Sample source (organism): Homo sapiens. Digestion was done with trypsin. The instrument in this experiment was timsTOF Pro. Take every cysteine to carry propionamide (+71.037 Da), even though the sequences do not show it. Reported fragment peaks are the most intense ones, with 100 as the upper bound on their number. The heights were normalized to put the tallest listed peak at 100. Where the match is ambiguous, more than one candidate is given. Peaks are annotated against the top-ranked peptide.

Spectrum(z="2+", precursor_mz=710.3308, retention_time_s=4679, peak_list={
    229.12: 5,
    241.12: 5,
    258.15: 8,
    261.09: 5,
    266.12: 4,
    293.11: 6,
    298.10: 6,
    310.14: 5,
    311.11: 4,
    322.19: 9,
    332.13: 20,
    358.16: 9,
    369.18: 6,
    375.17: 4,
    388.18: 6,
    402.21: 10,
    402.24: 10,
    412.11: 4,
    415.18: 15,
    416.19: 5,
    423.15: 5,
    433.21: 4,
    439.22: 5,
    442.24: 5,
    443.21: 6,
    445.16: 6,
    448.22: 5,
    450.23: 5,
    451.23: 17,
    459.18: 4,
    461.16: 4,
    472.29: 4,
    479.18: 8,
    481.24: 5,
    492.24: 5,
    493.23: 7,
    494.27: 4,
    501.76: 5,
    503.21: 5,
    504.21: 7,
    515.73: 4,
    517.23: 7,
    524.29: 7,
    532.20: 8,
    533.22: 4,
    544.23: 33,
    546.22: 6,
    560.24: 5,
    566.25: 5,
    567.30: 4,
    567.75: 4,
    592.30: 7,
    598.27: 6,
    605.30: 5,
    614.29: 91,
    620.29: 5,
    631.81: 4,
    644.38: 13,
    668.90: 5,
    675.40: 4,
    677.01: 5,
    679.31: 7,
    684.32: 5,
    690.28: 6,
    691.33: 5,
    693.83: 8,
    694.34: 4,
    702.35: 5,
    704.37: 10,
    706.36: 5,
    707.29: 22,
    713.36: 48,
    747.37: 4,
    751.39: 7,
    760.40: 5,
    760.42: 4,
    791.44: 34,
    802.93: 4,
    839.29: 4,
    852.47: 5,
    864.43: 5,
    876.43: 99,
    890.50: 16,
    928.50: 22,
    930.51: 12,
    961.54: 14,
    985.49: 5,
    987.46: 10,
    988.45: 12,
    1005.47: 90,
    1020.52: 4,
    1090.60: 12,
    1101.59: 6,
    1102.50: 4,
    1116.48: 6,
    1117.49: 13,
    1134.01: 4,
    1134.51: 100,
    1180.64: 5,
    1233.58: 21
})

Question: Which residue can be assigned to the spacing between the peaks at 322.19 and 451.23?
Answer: The interval measures 129.04 and matches glutamate (E), residue mass 129.04.

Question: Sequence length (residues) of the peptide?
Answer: Its length is 11 residues.

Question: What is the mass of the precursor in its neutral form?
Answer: Computed: 1418.647 Da. Method: (m/z − 1.00728) × 2.

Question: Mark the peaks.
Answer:
1134.51: y8
876.43: y6
614.29: y4
1005.47: y7
713.36: y5
544.23: b5
707.29: b6
1233.58: y9
451.23: y3
415.18: b4
1117.49: y8-NH3
988.45: y7-NH3
987.46: y7-H2O
358.16: VEE internal
322.19: y2
258.15: a3
293.11: EY internal
433.21: y3-H2O

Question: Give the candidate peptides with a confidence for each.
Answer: N[+0.9840]AVEEYVYEFR
Match confidence: very strong

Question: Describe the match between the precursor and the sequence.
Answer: m/z calculated: 710.3250. Resulting error: +8.2 ppm.